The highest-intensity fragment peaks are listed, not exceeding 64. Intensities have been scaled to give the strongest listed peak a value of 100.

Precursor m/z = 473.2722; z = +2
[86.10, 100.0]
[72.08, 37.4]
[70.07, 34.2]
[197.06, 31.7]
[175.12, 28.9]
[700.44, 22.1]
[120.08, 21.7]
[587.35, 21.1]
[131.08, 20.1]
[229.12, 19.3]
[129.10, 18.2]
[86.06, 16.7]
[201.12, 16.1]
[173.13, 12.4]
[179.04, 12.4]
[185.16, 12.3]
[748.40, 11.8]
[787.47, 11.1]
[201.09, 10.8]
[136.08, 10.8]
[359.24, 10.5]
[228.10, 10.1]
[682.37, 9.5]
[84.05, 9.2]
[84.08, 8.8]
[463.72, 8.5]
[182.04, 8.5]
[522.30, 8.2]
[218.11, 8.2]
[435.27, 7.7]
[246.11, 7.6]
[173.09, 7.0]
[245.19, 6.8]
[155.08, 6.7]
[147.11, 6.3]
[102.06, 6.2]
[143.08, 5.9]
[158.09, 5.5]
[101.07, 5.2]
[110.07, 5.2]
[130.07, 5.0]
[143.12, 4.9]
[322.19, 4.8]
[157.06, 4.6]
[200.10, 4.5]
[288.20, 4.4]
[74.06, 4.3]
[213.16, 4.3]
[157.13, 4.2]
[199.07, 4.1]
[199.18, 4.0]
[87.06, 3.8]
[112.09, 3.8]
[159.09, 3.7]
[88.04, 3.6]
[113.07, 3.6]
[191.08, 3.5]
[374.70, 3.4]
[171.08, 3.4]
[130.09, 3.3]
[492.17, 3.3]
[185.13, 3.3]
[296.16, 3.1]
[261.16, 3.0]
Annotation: y1 (175.12); y2 (288.20); y3 (359.24); y5 (587.35); y6 (700.44); y7 (787.47); b2 (246.11); y1-NH3 (158.09); b2-H2O (228.10); a1 (131.08); a2 (218.11); imm. T (74.06); imm. L/I (86.10); imm. D (88.04); imm. R-NH3 (112.09)
Plausible peptides:
- [+57.0215]-TSLLDAIR | fairly confident
PTMs: carbamidomethylation on the N-terminus; Elemental formula: C40H72N12O14; Precursor error: +0.8 ppm; Intensity explained: 37%; Bonds covered: 6 of 7; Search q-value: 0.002

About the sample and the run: Recorded for this sample: organism: Synechococcus; treatment: cyanophage infection. Digestion: trypsin. Instrument used: Q Exactive. Fragmentation used: HCD.